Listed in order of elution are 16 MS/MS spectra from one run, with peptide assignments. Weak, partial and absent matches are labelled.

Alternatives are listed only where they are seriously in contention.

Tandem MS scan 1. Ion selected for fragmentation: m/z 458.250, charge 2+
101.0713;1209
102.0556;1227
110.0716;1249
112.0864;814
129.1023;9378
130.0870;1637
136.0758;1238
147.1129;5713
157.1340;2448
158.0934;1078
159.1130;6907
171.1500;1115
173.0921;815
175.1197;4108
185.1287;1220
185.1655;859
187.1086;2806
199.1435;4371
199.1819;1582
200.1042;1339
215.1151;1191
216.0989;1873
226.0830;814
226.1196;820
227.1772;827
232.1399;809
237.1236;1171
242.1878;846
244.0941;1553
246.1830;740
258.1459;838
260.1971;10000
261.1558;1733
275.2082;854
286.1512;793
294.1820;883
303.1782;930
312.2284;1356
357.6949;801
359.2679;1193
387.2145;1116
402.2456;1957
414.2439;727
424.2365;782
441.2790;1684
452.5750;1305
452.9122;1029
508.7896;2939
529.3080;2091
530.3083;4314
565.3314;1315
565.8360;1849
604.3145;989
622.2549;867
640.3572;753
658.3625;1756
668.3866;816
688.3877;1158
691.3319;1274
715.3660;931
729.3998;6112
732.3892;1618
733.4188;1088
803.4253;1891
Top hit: VSADPWLK
How sure: uncertain, 50%
Competing matches: anything else (uncertain, 50%)
Observed mass: 914.485 Da
Fragment assignments:
y2: 260.1971
y1-H2O: 129.1023
a2: 159.1130
y6: 729.3998
y1: 147.1129
b2: 187.1086
y5: 658.3625
y1-NH3: 130.0870
y2-H2O: 242.1878
b3: 258.1459
y5-H2O: 640.3572

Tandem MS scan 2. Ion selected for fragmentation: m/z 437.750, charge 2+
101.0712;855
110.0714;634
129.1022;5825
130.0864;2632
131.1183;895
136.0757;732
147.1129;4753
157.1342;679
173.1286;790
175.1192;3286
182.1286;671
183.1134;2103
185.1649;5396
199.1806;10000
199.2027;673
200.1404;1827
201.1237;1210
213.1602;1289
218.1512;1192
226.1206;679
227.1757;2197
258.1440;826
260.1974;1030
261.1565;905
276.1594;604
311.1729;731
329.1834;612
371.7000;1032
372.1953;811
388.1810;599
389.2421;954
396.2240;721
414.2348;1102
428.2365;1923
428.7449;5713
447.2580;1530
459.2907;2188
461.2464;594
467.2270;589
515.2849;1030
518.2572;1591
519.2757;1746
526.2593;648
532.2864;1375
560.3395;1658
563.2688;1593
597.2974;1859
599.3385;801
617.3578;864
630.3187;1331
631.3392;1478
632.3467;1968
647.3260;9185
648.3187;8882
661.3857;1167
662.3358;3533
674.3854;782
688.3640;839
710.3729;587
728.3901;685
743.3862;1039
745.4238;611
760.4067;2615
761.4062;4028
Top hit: IIETAEAK
How sure: probable, 85%
Competing matches: anything else (outside chance, 15%)
Matched intensity: 45% | Backbone bonds with an ion: 5 of 7 | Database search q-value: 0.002 | Organism: Cellulophaga lytica | Observed mass: 873.485 Da | Residues whose order the peaks leave open: T4-E6
Fragment assignments:
a2: 199.1806
y6: 648.3187
y1-H2O: 129.1022
p-H2O²⁺: 428.7449
y1: 147.1129
y7: 761.4062
y1-NH3: 130.0864
b2: 227.1757
y2-H2O: 200.1404
y5: 519.2757
y6-H2O: 630.3187
y2-NH3: 201.1237
y2: 218.1512
y7-H2O: 743.3862
y7-H2O²⁺: 372.1953
b7: 728.3901
y3-H2O: 329.1834
b7-H2O: 710.3729

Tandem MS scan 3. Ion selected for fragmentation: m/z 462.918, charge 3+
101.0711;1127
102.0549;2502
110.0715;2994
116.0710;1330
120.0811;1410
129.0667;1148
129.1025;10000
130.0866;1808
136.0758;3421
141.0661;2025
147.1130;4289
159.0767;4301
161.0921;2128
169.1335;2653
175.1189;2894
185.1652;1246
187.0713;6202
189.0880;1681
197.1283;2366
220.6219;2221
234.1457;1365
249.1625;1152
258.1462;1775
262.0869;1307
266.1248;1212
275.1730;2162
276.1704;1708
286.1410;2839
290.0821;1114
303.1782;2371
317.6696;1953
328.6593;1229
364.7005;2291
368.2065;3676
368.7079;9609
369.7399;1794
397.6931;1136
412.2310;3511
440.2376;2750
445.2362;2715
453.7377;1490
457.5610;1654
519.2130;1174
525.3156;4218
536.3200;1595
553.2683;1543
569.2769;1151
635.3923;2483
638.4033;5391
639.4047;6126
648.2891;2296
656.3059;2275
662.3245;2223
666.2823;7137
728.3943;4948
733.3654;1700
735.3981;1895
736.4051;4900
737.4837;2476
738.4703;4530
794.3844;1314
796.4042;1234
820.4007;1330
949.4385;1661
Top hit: unknown
Observed mass: 1385.732 Da
A peptide near this m/z would explain some peaks: GVRDSFASEHGAR, charge 3, m/z 463.56; its peaks: y1 175.1189, y3 303.1782, y4 440.2376, y5 569.2769, b6 662.3245, b7 733.3654, b8 820.4007, b9 949.4385

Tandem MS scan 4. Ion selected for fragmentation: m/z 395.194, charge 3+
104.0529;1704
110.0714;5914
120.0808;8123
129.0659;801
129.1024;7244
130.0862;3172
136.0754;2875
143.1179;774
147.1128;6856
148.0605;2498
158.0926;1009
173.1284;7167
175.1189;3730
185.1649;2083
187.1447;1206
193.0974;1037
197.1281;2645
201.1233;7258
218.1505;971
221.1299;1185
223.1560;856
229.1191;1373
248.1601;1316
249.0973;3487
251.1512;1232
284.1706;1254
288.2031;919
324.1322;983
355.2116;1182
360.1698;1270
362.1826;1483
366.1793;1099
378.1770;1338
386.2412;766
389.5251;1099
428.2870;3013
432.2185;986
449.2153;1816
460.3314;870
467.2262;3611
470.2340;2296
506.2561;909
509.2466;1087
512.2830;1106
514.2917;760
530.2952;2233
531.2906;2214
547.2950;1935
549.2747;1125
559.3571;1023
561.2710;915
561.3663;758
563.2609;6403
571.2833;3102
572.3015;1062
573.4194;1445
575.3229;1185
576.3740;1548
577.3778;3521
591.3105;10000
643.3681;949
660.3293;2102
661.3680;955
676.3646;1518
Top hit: no peptide assigned
Observed mass: 1182.560 Da

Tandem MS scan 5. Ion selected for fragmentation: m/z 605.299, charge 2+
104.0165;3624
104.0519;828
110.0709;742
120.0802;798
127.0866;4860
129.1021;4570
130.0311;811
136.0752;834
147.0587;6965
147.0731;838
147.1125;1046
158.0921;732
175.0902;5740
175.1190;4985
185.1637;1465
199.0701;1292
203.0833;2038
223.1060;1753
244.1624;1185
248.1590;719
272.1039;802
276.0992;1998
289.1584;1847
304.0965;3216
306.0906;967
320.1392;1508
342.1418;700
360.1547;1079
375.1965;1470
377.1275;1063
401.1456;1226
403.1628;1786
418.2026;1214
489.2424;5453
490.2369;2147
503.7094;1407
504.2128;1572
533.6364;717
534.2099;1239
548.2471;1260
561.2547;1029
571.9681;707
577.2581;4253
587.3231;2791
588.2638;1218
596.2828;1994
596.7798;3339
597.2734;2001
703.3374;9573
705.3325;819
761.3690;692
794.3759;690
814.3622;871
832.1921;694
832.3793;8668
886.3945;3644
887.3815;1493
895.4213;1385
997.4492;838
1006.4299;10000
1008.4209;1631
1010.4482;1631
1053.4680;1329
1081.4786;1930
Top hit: KADTSSIMNSR
How sure: probable, 90%
Matched intensity: 12% | Backbone bonds with an ion: 5 of 10 | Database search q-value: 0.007 | Organism: Cellulophaga lytica | Observed mass: 1208.583 Da | Residues whose order the peaks leave open: S5-S10
Fragment assignments:
y1: 175.1190
p-NH3²⁺: 596.7798
p-H2O²⁺: 596.2828
y10: 1081.4786
y9: 1010.4482
y8: 895.4213
Imm-M: 104.0519
y1-NH3: 158.0921
y7: 794.3759

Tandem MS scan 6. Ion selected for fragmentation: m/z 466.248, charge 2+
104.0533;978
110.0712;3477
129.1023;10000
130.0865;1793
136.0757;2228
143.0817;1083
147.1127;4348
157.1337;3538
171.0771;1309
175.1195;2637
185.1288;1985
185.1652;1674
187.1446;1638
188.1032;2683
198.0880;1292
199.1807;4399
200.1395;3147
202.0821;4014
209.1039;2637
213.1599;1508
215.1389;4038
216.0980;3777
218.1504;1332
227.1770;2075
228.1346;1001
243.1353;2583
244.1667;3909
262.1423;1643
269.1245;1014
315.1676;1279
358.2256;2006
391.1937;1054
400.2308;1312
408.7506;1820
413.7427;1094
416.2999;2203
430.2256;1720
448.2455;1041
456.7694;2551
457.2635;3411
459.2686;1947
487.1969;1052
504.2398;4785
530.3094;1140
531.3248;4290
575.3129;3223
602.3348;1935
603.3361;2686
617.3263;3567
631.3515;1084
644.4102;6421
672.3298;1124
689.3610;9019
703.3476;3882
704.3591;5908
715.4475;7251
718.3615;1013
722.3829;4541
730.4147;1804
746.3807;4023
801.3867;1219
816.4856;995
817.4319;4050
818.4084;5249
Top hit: SNLIGNADK
How sure: probable, 85%
Competing matches: anything else (outside chance, 15%)
Matched intensity: 19% | Backbone bonds with an ion: 5 of 8 | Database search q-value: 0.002 | Organism: Cellulophaga lytica | Observed mass: 930.481 Da | Residues whose order the peaks leave open: S1-N2, G5-A7
Fragment assignments:
y1-H2O: 129.1023
y5: 504.2398
y1: 147.1127
b2: 202.0821
y6: 617.3263
y7: 730.4147
y1-NH3: 130.0865
y2: 262.1423
b3: 315.1676
Likely interfering peptide: NTAIDKLR, charge 2, m/z 465.77; its peaks: y1 175.1195, b2 216.0980, y3 416.2999, y4 531.3248, y5 644.4102, y6 715.4475

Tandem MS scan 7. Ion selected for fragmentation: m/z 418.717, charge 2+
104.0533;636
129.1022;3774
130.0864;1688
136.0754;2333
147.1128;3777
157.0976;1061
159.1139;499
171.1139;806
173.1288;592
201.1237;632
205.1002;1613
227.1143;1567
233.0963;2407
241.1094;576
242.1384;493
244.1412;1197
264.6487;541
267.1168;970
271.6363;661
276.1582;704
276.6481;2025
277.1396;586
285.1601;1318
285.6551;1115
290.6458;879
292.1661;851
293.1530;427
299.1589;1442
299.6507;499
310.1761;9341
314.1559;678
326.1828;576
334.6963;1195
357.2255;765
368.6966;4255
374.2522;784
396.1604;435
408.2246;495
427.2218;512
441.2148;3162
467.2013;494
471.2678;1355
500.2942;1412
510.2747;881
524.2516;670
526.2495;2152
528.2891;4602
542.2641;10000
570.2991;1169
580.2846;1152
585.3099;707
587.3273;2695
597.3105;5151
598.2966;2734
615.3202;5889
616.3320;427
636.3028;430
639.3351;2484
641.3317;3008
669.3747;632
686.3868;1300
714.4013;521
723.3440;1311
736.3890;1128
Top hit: LNGQNYK
How sure: favoured, 65%
Competing matches: anything else (outside chance, 35%)
Observed mass: 835.419 Da
Fragment assignments:
y2: 310.1761
y1: 147.1128
y1-H2O: 129.1022
Imm-Y: 136.0754
y1-NH3: 130.0864
b3: 285.1601
y6: 723.3440
y2-H2O: 292.1661
y2-NH3: 293.1530

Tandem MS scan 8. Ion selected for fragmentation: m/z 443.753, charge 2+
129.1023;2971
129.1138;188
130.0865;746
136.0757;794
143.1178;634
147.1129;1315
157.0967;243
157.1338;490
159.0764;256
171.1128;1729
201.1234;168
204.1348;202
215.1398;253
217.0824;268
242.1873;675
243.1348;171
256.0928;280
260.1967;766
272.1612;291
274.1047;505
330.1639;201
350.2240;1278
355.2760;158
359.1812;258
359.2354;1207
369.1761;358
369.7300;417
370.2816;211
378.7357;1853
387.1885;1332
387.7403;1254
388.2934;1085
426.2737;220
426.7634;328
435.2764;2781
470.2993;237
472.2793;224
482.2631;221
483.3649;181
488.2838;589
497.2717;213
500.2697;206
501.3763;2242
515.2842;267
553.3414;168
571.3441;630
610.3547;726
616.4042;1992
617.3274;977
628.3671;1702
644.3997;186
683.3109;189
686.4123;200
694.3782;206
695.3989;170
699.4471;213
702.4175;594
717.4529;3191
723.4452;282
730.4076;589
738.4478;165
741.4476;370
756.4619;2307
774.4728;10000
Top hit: GVIEGNIGK
How sure: favoured, 80%
Competing matches: anything else (outside chance, 20%)
Observed mass: 885.491 Da
Fragment assignments:
a2: 129.1023
y1: 147.1129
y6: 617.3274
y1-NH3: 130.0865
a3: 242.1873
y7: 730.4076
y5: 488.2838
b2: 157.0967
y2: 204.1348
Likely interfering peptide: LGTDIKIK, charge 2, m/z 444.28; its peaks: b2 171.1128, y2 260.1967, b3 272.1612, b4 387.1885, y3 388.2934, b5 500.2697, y4 501.3763, y5 616.4042, b6 628.3671, y6 717.4529, b7 741.4476, y7 774.4728

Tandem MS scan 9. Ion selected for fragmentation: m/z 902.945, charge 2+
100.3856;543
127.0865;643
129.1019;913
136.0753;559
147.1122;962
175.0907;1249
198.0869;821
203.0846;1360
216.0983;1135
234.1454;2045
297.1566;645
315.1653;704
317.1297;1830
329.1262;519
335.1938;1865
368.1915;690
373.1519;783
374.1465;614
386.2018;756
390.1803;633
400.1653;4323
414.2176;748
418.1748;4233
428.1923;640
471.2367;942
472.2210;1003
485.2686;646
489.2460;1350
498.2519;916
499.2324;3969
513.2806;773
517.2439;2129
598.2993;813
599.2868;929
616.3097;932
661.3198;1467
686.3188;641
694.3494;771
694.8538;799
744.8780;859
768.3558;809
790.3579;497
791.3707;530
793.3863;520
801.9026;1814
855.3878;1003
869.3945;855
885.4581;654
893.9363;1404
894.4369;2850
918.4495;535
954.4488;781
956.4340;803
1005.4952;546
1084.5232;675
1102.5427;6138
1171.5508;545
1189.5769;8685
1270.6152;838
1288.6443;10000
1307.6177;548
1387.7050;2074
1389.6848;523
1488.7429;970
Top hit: KFGISTAGSSFHYMGSK
How sure: outside chance, 35%
Competing matches: anything else (favoured, 65%)
Observed mass: 1803.875 Da
Fragment assignments:
p-NH3²⁺: 894.4369
y2: 234.1454
p-H2O²⁺: 893.9363
y1: 147.1122
y1-H2O: 129.1019
y7: 869.3945
y8: 956.4340
Imm-Y: 136.0753

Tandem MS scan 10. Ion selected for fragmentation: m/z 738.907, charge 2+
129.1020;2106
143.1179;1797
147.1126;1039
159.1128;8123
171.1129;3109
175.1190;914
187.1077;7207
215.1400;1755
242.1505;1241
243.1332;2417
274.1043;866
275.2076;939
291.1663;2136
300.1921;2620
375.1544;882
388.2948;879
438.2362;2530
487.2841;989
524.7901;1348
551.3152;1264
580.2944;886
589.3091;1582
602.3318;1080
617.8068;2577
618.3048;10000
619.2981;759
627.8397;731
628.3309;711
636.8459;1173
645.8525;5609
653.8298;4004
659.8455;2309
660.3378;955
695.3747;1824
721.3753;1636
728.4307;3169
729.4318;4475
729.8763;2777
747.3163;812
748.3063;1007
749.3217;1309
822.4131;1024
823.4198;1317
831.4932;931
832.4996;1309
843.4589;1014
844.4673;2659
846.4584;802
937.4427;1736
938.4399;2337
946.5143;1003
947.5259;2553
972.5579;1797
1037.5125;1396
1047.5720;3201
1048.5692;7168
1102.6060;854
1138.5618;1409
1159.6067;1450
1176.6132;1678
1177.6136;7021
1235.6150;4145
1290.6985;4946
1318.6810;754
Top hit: no reliable match
Observed mass: 1475.799 Da
A peptide near this m/z would explain some peaks: SVLETDNVTELKK, charge 2, m/z 738.40; its peaks: y1 147.1126, b2 187.1077, y2 275.2076, b3 300.1921, y3 388.2948, y7 831.4932, y8 946.5143, y9 1047.5720, y10 1176.6132

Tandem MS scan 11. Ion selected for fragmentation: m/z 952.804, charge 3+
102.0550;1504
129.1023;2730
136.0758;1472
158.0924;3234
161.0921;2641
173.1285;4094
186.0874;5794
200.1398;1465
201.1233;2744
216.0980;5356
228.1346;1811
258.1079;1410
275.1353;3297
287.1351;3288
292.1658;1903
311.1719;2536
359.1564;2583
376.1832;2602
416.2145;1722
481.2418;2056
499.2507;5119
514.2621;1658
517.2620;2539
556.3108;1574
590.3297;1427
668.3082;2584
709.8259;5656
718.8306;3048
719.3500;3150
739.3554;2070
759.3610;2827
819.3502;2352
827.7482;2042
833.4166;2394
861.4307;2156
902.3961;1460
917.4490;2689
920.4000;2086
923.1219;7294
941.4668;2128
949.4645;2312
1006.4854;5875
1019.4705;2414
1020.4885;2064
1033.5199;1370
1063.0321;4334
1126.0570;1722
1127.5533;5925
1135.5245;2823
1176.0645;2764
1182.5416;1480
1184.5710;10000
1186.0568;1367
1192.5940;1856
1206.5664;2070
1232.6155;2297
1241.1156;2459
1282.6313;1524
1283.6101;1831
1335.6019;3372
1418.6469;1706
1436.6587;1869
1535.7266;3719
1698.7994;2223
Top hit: not identified
Observed mass: 2855.390 Da

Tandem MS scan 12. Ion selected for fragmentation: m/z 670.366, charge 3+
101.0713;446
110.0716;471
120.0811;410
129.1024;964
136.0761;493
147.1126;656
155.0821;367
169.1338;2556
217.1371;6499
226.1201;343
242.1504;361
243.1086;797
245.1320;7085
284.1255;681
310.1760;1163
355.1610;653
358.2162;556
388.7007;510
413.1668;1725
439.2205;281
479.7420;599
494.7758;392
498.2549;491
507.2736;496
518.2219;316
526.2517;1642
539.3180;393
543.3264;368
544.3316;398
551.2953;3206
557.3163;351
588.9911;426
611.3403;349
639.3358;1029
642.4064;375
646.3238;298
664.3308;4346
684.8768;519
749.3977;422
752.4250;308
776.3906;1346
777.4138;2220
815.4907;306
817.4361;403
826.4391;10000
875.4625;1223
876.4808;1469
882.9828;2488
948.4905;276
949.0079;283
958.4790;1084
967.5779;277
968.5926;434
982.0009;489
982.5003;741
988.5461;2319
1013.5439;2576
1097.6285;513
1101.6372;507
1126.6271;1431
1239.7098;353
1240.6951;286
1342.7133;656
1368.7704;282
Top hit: not identified
Observed mass: 2008.076 Da

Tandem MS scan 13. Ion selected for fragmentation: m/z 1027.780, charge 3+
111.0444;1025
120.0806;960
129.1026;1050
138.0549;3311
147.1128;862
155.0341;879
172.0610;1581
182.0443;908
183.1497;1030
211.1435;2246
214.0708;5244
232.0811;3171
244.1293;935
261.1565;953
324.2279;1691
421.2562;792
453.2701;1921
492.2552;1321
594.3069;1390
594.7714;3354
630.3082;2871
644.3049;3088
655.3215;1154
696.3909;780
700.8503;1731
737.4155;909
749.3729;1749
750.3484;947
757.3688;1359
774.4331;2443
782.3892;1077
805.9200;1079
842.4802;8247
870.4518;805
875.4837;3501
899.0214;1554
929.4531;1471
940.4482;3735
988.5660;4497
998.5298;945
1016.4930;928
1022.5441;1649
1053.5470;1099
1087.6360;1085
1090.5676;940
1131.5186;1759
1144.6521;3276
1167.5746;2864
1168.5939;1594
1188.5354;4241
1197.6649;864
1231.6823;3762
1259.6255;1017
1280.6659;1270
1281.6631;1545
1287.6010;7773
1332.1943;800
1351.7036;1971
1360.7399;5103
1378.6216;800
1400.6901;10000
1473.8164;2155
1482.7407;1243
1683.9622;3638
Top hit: none found
Observed mass: 3080.318 Da
A peptide near this m/z would explain some peaks: LGIHTEMFSDGVLPLIESGVITGEDKVVK, charge 3, m/z 1028.55; its peaks: y1 147.1128, b4 421.2562, y7 774.4331, b7 782.3892, y8 875.4837, b8 929.4531, y9 988.5660, b9 1016.4930, y10 1087.6360, b10 1131.5186, y11 1144.6521, b11 1188.5354, y12 1231.6823, b12 1287.6010, y13 1360.7399, b13 1400.6901, y14 1473.8164, y16 1683.9622

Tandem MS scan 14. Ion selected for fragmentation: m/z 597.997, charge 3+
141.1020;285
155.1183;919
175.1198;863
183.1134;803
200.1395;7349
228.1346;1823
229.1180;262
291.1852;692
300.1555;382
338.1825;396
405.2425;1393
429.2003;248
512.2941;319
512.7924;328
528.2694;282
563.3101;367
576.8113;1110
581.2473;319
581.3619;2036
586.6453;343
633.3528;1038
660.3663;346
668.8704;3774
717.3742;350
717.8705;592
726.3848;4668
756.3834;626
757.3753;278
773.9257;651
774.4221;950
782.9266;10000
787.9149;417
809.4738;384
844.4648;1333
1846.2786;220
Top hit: not identified
Observed mass: 1790.969 Da

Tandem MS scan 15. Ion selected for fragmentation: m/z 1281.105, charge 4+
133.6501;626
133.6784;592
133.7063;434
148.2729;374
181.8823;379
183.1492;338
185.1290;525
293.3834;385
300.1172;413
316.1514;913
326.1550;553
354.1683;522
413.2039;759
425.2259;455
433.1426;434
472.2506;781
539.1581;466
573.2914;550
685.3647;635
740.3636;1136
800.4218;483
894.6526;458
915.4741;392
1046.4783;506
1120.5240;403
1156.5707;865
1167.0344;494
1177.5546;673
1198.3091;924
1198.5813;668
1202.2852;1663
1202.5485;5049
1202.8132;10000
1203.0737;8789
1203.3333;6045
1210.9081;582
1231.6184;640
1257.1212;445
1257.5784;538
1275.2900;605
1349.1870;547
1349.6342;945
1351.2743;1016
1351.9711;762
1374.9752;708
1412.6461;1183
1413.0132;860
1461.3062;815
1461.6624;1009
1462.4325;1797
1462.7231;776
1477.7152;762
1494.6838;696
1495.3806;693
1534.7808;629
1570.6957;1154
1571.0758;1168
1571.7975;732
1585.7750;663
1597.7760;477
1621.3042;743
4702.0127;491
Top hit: no reliable match
Observed mass: 5120.391 Da

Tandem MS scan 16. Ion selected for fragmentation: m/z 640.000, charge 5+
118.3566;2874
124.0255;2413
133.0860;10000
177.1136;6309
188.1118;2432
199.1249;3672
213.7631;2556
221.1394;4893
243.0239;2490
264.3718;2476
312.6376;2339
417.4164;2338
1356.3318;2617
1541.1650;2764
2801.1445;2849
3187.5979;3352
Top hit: unknown
Observed mass: 3194.964 Da

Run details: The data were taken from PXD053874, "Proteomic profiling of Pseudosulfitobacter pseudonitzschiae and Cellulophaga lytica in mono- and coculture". Species in the dataset: Cellulophaga lytica and Pseudosulfitobacter pseudonitzschiae. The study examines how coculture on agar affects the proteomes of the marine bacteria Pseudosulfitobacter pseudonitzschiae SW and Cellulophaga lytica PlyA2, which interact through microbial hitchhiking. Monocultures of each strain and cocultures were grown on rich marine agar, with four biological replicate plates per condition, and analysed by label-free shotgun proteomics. Experimental condition: material: cells from agar colonies; medium: RMAR agar (1.2% agar). The proteins were cleaved with trypsin. Instrument: Orbitrap Exploris 480 (fragmentation by HCD).